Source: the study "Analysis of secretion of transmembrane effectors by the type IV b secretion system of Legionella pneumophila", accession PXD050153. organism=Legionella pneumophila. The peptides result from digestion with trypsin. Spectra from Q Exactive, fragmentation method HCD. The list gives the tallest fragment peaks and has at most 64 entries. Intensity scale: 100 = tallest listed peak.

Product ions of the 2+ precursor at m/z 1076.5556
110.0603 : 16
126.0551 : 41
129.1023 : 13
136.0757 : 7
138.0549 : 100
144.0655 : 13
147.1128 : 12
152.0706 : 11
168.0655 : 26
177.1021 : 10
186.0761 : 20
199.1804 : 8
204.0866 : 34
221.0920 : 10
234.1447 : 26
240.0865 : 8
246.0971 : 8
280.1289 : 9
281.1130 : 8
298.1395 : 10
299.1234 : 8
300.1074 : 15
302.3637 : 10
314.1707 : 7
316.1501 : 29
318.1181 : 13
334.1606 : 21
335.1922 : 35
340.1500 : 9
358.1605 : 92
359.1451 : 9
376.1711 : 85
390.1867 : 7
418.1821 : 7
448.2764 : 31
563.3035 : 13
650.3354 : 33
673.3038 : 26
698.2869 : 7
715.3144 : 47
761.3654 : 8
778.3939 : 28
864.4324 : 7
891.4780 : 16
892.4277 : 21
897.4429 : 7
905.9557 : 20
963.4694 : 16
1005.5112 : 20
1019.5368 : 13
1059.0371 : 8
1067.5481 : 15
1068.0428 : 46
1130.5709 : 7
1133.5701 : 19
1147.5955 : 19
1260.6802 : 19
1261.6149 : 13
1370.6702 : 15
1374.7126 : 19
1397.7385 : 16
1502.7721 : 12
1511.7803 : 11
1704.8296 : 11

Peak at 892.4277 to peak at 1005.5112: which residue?
Here the gap is 113.0835, a match for leucine or isoleucine (L/I) with its residue mass of 113.0841.

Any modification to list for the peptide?
The answer is no.

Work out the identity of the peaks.
147.11: y1
234.14: y2
335.19: y3
448.28: y4
563.30: y5
650.34: y6
778.39: y7
891.48: y8
1019.54: y9
1147.60: y10
1260.68: y11
1397.74: y12
1511.78: y13
905.96: y16^2
963.47: y17^2
892.43: b8
1005.51: b9
1133.57: b10
1374.71: b12
1502.77: b13
1704.83: b15
129.10: y1-H2O
761.37: y7-NH3
1130.57: y10-NH3
897.44: y16-NH3^2
199.18: a2
864.43: a8
1067.55: prec-H2O^2
1068.04: prec-NH3^2
298.14: internal SDL-H2O
316.15: internal SDL

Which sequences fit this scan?
LLDNNANHLQQIQSDLTSK - secure, 99%